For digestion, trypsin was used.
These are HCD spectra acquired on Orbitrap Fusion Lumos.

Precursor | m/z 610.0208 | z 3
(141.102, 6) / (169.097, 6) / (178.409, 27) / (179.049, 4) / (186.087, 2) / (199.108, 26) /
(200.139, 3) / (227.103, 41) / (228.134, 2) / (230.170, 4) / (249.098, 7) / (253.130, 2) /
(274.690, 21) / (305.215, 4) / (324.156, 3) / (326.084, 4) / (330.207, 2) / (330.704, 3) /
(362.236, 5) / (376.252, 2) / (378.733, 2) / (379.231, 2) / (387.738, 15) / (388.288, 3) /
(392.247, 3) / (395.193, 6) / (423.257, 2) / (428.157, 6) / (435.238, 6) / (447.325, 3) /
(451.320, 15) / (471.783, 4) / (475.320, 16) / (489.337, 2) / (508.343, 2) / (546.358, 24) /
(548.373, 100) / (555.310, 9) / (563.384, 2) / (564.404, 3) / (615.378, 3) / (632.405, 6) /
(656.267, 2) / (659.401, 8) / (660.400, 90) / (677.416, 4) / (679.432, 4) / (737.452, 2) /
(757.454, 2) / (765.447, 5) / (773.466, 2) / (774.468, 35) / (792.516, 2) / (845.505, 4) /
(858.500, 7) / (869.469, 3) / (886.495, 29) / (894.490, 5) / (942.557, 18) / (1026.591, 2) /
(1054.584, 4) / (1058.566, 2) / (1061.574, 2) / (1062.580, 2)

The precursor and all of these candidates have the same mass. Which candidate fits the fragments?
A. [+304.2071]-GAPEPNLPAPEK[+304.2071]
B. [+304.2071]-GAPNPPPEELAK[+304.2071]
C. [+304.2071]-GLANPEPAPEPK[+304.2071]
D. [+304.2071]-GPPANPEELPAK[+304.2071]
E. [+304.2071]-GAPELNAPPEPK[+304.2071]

Option C, [+304.2071]-GLANPEPAPEPK[+304.2071].

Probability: 0.99
Labelled peaks: 141.102 is int PA-CO; 169.097 is int PA; 186.087 is int AN; 199.108 is int PE-CO; 227.103 is int PE; 274.690 is y2²⁺; 305.215 is cleaved tag; 324.156 is int PEP; 330.207 is y3-H2O²⁺; 362.236 is b1; 378.733 is y4-H2O²⁺; 387.738 is y4²⁺; 395.193 is int PEPA; 423.257 is y5²⁺; 447.325 is a2; 451.320 is y1; 471.783 is y6²⁺; 475.320 is b2; 546.358 is b3; 548.373 is y2; 632.405 is a4; 659.401 is y3-H2O; 660.400 is b4; 677.416 is y3; 757.454 is b5; 774.468 is y4; 845.505 is y5; 858.500 is a6; 869.469 is b6-NH3; 886.495 is b6; 942.557 is y6; 1026.591 is a8; 1054.584 is b8